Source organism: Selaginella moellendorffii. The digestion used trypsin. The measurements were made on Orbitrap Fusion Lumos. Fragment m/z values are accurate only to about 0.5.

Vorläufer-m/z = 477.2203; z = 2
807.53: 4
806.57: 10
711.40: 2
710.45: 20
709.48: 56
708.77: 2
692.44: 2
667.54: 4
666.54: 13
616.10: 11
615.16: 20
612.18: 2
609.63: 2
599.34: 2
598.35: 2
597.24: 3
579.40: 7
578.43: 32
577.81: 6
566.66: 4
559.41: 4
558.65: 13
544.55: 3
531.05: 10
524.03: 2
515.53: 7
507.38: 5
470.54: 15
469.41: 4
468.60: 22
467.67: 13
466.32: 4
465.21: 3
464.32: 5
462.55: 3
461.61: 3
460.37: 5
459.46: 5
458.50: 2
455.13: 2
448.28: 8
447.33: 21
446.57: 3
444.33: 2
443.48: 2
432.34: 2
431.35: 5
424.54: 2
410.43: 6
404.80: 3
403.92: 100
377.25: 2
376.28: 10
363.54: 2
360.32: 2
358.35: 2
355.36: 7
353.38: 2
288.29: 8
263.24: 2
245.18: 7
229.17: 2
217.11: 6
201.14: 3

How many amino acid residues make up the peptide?
Its length is 8 residues.

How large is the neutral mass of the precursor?
Evaluating 2 × (m/z − 1.00728) gives 952.426 Da.

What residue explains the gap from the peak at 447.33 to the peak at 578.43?
The gap is 131.10, which matches methionine (M), residue mass 131.04.

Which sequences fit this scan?
FPMMANSR [almost certain, 99%]

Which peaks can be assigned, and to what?
376.28 is b(3) or y(3), 403.92 is y(7)^2, 447.33 is y(4), 448.28 is y(4) 13C, 468.60 is parent-H2O^2, 507.38 is b(4), 578.43 is y(5), 579.40 is y(5) 13C, 709.48 is y(6), 710.45 is y(6) 13C, 806.57 is y(7), 807.53 is y(7) 13C

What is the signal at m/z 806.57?
At m/z 806.57 the ion is y(7), which denotes the last 7 residues (PMMANSR), charge 1+.

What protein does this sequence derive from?
Dihydrolipoyl dehydrogenase (SELMODRAFT_445122, D8SFW3), residues 423 to 430 (shared; other genes: 1).

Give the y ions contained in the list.
y4, y5, y6 and y7.